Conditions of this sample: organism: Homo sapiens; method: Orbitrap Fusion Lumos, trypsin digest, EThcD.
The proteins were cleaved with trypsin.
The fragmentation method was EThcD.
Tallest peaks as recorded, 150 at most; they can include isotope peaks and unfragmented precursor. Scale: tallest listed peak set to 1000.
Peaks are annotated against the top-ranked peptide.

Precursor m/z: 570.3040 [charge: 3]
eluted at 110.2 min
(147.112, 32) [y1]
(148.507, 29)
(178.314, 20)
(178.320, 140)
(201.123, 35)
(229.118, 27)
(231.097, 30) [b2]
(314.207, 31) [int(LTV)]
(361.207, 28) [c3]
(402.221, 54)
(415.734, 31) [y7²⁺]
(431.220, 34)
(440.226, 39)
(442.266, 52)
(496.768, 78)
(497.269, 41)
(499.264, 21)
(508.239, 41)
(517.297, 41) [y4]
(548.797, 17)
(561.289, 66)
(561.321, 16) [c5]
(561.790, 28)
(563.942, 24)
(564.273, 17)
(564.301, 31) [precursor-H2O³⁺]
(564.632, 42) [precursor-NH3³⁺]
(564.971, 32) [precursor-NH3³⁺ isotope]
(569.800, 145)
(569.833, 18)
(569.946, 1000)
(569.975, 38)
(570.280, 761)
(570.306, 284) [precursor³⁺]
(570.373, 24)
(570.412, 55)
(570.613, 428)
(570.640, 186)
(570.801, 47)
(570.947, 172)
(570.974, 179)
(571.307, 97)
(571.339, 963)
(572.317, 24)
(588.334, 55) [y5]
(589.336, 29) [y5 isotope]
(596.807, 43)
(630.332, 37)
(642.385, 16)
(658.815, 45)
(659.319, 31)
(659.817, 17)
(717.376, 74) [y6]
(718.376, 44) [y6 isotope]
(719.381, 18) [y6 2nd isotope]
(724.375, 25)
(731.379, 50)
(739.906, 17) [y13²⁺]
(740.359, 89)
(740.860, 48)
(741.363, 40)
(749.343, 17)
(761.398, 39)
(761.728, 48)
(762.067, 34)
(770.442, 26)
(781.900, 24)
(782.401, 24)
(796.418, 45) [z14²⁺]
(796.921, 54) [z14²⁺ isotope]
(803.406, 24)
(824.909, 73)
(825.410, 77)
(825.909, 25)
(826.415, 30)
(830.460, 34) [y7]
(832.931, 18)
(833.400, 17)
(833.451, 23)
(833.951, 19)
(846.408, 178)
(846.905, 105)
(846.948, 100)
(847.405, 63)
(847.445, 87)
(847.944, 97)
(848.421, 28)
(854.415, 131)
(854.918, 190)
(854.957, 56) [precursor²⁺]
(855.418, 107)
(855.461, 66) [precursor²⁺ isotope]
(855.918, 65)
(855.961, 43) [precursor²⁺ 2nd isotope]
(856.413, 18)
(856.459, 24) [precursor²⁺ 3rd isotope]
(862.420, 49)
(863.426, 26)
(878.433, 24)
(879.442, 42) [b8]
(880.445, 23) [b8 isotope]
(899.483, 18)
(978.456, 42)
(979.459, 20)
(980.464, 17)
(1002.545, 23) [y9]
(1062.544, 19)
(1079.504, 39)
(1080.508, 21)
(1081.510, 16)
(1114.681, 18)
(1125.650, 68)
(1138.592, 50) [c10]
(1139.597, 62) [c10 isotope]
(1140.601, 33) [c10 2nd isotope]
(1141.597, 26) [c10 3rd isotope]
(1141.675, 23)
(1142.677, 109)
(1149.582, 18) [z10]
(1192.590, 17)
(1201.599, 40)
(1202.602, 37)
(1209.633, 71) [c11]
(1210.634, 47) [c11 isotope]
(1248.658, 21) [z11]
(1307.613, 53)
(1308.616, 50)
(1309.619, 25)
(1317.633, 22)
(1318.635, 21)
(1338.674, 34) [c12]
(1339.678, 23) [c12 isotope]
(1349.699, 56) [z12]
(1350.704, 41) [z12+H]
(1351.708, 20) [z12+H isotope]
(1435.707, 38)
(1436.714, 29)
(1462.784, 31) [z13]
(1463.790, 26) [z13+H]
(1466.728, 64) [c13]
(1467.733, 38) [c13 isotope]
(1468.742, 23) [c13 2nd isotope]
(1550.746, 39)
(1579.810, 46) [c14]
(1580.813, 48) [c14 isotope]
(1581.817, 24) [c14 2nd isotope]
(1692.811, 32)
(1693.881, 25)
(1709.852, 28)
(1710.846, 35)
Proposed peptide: TELTVYTALEAEQLK (prob. 99%)
Modified residues: none; Molecular formula: C76H125N17O27; Monoisotopic mass: 1707.8931 Da; Explained intensity: 20%; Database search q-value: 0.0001; Measured neutral mass: 1707.890 Da; Order not fixed by the main ion series: T7-A8